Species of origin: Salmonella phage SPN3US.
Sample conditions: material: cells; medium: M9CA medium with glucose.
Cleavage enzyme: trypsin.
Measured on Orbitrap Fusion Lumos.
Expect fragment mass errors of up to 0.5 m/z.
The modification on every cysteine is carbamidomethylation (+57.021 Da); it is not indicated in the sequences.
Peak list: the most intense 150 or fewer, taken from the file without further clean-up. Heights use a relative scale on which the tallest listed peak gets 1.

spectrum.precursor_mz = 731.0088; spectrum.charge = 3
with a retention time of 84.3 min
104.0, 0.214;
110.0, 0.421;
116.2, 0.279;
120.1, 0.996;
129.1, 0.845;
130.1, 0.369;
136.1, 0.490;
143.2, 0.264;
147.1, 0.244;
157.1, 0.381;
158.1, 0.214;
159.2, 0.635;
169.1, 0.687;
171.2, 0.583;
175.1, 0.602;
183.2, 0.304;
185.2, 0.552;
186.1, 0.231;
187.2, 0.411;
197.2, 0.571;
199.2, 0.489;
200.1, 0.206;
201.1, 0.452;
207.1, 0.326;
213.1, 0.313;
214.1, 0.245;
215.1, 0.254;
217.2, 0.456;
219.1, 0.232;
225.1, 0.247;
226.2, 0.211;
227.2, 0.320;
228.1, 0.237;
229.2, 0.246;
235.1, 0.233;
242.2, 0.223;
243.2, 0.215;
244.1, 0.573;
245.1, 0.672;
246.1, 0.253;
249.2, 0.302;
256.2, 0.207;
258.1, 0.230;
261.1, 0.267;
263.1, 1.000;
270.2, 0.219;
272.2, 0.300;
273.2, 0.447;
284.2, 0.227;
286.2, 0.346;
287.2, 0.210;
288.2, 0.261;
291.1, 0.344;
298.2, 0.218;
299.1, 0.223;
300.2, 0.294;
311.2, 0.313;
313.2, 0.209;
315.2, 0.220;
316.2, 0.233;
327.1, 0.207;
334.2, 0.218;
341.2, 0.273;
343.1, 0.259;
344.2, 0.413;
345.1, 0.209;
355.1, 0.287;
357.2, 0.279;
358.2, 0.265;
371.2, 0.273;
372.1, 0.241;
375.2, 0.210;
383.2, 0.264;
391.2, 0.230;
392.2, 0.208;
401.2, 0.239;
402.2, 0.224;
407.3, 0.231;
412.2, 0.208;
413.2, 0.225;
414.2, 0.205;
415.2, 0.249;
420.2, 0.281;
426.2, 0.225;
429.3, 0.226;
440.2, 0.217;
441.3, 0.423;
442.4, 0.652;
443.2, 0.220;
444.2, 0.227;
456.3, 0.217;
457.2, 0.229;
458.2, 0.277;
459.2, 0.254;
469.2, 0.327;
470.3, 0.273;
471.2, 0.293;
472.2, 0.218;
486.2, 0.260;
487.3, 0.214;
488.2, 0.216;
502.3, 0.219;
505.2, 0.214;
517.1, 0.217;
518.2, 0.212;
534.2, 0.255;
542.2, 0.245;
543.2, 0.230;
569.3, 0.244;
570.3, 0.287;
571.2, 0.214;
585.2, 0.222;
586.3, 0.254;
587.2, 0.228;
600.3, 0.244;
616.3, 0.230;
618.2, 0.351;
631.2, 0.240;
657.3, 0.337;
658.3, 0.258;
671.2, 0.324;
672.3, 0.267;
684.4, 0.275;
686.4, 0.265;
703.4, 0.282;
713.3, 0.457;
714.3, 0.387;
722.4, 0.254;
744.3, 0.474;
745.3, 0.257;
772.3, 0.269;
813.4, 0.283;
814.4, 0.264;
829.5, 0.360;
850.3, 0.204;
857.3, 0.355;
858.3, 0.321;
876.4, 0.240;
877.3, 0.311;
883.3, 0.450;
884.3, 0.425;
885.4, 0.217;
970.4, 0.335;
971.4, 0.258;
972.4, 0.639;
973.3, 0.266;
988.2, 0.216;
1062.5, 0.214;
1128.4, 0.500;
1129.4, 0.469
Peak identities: 175.1 y1; 441.3 y3; 570.3 y4; 657.3 y5; 744.3 y6; 857.3 y7; 972.4 y8; 1128.4 y10; 829.5 y14^2; 291.1 b2; 420.2 b3; 534.2 b4; 631.2 b5; 877.3 b7; 517.1 b4-NH3; 263.1 a2; 110.0 Imm-H; 120.1 Imm-F; 159.2 Imm-W; 745.3 y6 13C; 973.3 y8 13C
Candidate peptides:
* [Acetyl]-TFENPVFWGVDLSSEHER (0.90)
PTMs: acetylation on the N-terminus | Mass error: +1.3 ppm | Bond coverage: 13 of 17 | Measured neutral mass: 2190.005 Da